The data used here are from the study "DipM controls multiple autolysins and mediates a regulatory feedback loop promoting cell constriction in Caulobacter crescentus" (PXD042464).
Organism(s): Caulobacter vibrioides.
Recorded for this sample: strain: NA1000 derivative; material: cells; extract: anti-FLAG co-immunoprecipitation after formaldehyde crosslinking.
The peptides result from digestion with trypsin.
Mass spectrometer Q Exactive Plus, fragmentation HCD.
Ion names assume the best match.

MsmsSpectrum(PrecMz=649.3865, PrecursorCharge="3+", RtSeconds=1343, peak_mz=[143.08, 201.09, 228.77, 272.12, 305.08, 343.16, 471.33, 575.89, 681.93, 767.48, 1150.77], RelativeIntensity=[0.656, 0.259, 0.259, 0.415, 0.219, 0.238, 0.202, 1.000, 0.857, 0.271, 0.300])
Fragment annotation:
- 471.33: y4
- 1150.77: y11
- 575.89: y11^2
- 681.93: y13^2 +PD
- 143.08: b2 +AA
- 272.12: b3 +E
- 343.16: b4 +A
- 201.09: int. AE
Rank 1: AAEAAGLPDPGKVAVKPVKK [90%]
Mods: none | Elemental formula: C88H152N24O25 | Backbone bonds with an ion: 6 of 19 | Protein: GTPase Der (der, A0A0H3CA55) | Taxon: Caulobacter vibrioides | Observed mass: 1945.138 Da